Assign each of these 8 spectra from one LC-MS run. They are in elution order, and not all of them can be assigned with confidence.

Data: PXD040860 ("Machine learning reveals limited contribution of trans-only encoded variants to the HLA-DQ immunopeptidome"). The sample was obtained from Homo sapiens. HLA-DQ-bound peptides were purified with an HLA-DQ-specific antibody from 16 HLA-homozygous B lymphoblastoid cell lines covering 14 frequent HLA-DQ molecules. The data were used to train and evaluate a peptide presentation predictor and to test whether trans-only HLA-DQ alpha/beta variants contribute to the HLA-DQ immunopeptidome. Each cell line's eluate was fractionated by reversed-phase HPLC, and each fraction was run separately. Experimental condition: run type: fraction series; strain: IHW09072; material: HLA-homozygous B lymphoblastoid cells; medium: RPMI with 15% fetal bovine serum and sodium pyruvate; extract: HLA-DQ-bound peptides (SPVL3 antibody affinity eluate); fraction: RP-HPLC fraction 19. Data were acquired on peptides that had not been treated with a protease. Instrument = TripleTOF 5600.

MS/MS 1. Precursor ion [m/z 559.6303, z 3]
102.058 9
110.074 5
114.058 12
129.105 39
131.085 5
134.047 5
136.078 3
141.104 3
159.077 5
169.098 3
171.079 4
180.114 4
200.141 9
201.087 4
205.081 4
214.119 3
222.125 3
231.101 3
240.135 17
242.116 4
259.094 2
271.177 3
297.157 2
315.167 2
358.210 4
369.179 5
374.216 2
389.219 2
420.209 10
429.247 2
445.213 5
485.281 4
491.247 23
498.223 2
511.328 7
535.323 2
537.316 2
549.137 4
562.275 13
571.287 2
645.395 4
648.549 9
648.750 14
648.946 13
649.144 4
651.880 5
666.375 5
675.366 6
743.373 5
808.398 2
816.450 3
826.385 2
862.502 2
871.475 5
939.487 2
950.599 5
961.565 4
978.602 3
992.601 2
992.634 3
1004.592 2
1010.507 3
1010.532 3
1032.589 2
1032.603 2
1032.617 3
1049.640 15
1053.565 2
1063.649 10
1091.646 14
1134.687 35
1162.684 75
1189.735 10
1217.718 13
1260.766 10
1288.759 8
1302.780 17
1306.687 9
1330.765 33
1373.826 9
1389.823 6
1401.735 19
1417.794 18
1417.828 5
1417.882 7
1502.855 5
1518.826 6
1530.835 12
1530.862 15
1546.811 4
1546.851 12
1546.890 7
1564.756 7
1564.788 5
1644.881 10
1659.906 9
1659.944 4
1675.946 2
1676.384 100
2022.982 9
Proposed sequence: KEEAREKMLAAKSAD (fairly high, 90%)
PTMs: none | Elemental formula: C69H121N21O25S | Theoretical neutral mass: 1675.8563 Da | Matched intensity: 14% | Protein: Large neutral amino acids transporter small subunit 1 (SLC7A5, Q01650) | Taxon: Homo sapiens | Precursor neutral mass: 1675.869 Da
Assignments: 102.058 E immonium; 134.047 y1; 205.081 y2; 240.135 b2-H2O; 369.179 b3-H2O; 420.209 y4; 491.247 y5; 562.275 y6; 675.366 y7; 743.373 b6; 871.475 b7; 1401.735 y13-H2O

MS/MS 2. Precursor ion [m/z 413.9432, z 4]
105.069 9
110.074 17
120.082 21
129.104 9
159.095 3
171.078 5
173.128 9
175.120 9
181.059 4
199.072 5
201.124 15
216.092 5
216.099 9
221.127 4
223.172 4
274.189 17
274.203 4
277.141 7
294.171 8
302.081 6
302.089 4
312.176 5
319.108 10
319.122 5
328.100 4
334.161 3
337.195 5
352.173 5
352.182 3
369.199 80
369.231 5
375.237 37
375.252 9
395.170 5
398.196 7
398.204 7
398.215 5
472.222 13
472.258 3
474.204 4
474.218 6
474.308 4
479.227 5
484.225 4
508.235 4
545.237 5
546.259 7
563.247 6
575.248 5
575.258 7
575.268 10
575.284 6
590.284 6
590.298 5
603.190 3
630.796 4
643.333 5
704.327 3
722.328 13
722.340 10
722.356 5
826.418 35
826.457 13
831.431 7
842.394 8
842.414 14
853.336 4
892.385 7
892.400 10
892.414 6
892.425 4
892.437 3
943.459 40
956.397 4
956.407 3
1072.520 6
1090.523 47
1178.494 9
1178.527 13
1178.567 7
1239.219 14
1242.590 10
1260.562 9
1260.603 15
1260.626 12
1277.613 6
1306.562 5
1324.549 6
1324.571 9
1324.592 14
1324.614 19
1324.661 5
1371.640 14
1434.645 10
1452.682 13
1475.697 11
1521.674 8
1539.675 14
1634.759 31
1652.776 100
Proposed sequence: LSTACSSIYFTMESL (medium, 65%)
Precursor neutral mass: 1651.744 Da
Assignments: 120.082 F immonium; 173.128 a2; 201.124 b2; 274.189 a3; 479.227 y4; 545.237 b6-H2O; 563.247 b6; 1072.520 y9-H2O; 1090.523 y9; 1434.645 b13; 1452.682 y13; 1521.674 b14; 1539.675 y14; 1652.776 p

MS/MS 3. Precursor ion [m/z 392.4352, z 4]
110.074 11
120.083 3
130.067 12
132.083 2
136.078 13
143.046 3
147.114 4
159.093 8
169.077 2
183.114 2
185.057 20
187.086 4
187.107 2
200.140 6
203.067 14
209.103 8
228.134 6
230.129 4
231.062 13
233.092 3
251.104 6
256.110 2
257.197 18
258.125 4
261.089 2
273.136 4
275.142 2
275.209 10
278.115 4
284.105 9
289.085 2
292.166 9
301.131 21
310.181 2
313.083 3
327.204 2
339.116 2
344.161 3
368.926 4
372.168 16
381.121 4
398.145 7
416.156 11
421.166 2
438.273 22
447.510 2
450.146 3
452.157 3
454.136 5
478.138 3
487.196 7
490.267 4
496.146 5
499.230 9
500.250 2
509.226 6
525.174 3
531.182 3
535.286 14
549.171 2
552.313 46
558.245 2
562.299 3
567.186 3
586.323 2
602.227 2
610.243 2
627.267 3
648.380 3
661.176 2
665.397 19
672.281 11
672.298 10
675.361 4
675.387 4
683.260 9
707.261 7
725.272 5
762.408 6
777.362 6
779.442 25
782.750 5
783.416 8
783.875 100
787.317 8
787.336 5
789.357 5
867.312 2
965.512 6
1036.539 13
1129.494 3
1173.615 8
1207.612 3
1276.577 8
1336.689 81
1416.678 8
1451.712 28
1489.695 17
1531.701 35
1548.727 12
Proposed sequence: DDYHAWNINYKK (high, 99%)
PTMs: none | Elemental formula: C72H99N19O21 | Theoretical neutral mass: 1565.7263 Da | Matched intensity: 56% | Protein: Voltage-gated hydrogen channel 1 (HVCN1, Q96D96) | Taxon: Homo sapiens | Precursor neutral mass: 1565.712 Da
Assignments: 110.074 H immonium; 136.078 Y immonium; 147.114 y1; 159.093 W immonium; 203.067 a2; 231.062 b2; 257.197 y2-H2O; 275.209 y2; 372.168 int(YHA); 416.156 int(DYH); 438.273 y3; 487.196 int(DYHA); 509.226 int(HAWN); 531.182 b4; 535.286 y4-NH3; 552.313 y4; 558.245 int(YHAW); 602.227 b5; 648.380 y5-NH3; 665.397 y5; 762.408 y6-NH3; 779.442 y6; 783.875 p^2; 965.512 y7; 1036.539 y8; 1129.494 b9; 1173.615 y9; 1336.689 y10; 1451.712 y11

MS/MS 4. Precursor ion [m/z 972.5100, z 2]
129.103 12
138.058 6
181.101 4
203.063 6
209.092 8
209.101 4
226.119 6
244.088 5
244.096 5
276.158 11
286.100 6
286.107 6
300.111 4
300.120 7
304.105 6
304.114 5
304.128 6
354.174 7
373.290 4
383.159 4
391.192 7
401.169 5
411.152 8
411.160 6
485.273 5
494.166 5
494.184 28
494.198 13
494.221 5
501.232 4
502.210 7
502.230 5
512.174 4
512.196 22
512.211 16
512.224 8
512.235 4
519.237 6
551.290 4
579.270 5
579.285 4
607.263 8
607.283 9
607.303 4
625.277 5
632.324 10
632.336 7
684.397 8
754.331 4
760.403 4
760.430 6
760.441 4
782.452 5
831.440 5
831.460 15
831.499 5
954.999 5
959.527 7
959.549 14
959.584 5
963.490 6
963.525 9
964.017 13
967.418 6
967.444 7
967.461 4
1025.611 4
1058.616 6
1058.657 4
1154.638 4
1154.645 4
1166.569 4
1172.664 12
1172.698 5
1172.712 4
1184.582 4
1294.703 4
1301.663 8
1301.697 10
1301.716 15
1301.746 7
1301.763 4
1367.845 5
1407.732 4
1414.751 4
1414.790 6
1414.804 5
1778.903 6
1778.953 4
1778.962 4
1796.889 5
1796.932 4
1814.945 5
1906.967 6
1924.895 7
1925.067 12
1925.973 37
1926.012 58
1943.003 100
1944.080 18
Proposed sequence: EPSDTIENVKAKIQDKE (high, 99%)
PTMs: none | Elemental formula: C82H138N22O32 | Theoretical neutral mass: 1942.9848 Da | Matched intensity: 26% | Precursor neutral mass: 1943.005 Da
Assignments: 209.092 b2-H2O; 276.158 y2; 286.100 int(SDT-H2O); 300.120 int(PSD); 304.114 int(SDT); 401.169 int(PSDT); 411.152 b4-H2O; 485.273 int(KIQD); 501.232 y4-H2O; 502.210 y4-NH3; 512.196 b5-H2O; 519.237 y4; 625.277 b6-H2O; 632.324 y5; 754.331 b7-H2O; 760.430 y6; 831.460 y7; 959.549 y8; 963.490 p-H2O^2; 967.444 b9-H2O; 1058.616 y9; 1154.645 y10-H2O; 1166.569 b11-H2O; 1172.664 y10; 1184.582 b11; 1301.697 y11; 1407.732 b13-H2O; 1414.790 y12; 1778.953 b16-H2O; 1796.932 b16; 1814.945 y16

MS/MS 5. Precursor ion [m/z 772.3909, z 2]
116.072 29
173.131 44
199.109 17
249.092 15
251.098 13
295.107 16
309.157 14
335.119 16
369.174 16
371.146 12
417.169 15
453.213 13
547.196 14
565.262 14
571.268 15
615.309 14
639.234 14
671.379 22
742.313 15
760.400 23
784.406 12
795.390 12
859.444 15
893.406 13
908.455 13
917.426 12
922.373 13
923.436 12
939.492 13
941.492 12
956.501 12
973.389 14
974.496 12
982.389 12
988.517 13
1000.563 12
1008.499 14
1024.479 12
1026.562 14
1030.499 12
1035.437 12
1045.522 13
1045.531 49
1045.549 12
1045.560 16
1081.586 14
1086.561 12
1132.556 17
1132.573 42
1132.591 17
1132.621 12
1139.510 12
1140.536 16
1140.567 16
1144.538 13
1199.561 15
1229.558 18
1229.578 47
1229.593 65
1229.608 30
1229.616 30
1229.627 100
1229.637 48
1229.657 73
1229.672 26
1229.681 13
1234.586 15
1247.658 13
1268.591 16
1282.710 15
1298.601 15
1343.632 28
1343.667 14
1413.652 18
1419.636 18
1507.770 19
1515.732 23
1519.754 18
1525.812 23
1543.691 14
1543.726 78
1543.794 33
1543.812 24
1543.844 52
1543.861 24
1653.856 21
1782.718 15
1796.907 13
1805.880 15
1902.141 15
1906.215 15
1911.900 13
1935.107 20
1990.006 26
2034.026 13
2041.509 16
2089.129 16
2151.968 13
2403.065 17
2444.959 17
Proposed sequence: SLNPSGEVTRQIGDA (fairly high, 90%)
PTMs: none | Elemental formula: C63H106N20O25 | Theoretical neutral mass: 1542.7638 Da | Matched intensity: 14% | Protein: CD166 antigen (ALCAM, Q13740) | Taxon: Homo sapiens | Precursor neutral mass: 1542.767 Da
Assignments: 173.131 a2; 615.309 y12^2; 760.400 y7; 784.406 b8; 859.444 y8; 988.517 y9; 1024.479 b10-NH3; 1045.531 y10; 1132.556 y11; 1229.616 y12; 1282.710 b12; 1343.667 y13; 1543.794 p

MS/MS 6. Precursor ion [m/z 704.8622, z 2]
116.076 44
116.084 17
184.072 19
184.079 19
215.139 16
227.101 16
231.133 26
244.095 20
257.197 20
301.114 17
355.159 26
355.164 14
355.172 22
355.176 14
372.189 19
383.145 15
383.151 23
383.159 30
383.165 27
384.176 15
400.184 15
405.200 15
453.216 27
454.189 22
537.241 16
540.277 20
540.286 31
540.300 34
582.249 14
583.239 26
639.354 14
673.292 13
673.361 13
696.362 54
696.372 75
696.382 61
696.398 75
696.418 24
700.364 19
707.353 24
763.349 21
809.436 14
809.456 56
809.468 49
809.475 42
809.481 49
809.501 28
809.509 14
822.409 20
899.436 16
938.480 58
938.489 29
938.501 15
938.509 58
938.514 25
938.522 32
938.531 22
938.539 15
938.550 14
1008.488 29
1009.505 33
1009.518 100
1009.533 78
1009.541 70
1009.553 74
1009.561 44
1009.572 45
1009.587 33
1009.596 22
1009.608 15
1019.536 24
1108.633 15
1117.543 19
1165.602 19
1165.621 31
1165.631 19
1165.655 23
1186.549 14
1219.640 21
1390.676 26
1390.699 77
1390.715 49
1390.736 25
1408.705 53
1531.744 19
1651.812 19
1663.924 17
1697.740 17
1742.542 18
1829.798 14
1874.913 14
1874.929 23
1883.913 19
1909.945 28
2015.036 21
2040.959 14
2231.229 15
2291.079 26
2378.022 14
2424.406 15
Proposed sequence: QDGVAELGVRPGGGP (high, 99%)
PTMs: none | Elemental formula: C59H97N19O21 | Theoretical neutral mass: 1407.7106 Da | Matched intensity: 25% | Protein: Immunoglobulin superfamily member 8 (IGSF8, Q969P0) | Taxon: Homo sapiens | Precursor neutral mass: 1407.710 Da
Assignments: 244.095 b2; 301.114 b3; 372.189 a4; 383.159 b4-NH3; 400.184 b4; 453.216 b5-H2O; 454.189 b5-NH3; 540.286 y6; 582.249 b6-H2O; 583.239 b6-NH3; 639.354 y7; 696.362 p-NH3^2; 696.382 y8; 809.468 y9; 938.509 y10; 1008.488 b10-NH3; 1009.505 b10-NH3 iso1; 1009.541 y11; 1108.633 y12; 1165.631 y13; 1219.640 b13-NH3; 1408.705 p

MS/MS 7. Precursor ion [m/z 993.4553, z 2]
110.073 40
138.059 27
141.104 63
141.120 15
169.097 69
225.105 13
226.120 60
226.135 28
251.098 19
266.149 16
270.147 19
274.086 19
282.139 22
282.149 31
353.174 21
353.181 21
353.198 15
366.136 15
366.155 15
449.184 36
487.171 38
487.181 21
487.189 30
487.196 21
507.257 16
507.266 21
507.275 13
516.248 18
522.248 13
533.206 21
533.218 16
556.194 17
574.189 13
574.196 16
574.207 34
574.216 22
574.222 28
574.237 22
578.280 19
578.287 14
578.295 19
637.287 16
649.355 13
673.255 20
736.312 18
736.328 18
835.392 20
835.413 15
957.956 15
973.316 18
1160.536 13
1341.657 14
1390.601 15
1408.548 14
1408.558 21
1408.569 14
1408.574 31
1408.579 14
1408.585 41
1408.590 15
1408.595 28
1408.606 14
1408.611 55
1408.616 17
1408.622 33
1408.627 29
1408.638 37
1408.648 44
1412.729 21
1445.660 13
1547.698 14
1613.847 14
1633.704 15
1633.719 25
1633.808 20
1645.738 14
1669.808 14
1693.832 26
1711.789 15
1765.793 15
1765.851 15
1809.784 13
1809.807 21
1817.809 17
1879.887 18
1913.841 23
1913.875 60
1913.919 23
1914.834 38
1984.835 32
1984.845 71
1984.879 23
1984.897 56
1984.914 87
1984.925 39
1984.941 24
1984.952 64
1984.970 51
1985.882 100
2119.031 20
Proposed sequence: APPSPQPATYTCVVSHEDS (high, 99%)
PTMs: none | Elemental formula: C85H128N22O31S | Theoretical neutral mass: 1984.8837 Da | Matched intensity: 22% | Precursor neutral mass: 1984.896 Da
Assignments: 110.073 H immonium; 141.104 a2; 169.097 b2; 266.149 b3; 353.181 b4; 487.181 y4; 556.194 y5-H2O; 574.207 y5; 578.295 b6; 957.956 y18^2; 1390.601 y13-H2O; 1408.606 y13; 1412.729 b14; 1633.719 y15; 1765.793 b17; 1817.809 y17; 1914.834 y18; 1985.882 p

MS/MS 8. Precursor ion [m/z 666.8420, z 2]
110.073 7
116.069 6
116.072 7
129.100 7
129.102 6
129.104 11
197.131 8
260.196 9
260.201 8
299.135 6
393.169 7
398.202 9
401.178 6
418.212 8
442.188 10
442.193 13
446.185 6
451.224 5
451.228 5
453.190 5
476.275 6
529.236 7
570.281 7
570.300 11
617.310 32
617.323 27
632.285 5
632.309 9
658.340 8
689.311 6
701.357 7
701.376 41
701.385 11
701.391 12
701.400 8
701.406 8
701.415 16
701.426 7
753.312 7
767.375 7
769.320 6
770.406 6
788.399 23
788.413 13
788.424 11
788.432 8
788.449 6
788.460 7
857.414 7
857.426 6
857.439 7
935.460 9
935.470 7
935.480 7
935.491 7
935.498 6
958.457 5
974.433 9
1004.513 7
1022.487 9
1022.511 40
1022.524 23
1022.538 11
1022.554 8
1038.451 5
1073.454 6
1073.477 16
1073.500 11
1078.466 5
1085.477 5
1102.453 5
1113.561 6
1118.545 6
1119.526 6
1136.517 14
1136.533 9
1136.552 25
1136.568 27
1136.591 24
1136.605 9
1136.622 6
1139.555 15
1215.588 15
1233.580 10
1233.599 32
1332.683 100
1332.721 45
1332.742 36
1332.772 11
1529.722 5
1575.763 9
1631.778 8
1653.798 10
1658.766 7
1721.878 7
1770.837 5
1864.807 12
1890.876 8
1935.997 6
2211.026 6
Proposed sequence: VPNSFSPQTDKL (high, 99%)
PTMs: none | Elemental formula: C59H93N15O20 | Theoretical neutral mass: 1331.6721 Da | Matched intensity: 34% | Protein: Integrin alpha-4 (ITGA4, P13612) | Taxon: Homo sapiens | Precursor neutral mass: 1331.669 Da
Assignments: 197.131 b2; 260.196 y2; 299.135 int(PNS); 398.202 b4; 442.193 int(PQTD); 476.275 y4; 570.281 int(PQTDK); 617.310 y11^2; 632.309 b6; 658.340 p-NH3^2; 701.385 y6; 770.406 y7-H2O; 788.413 y7; 857.414 b8; 935.480 y8; 958.457 b9; 1004.513 y9-H2O; 1022.511 y9; 1073.500 b10; 1118.545 y10-H2O; 1119.526 y10-NH3; 1136.552 y10; 1215.588 y11-H2O; 1233.599 y11; 1332.683 p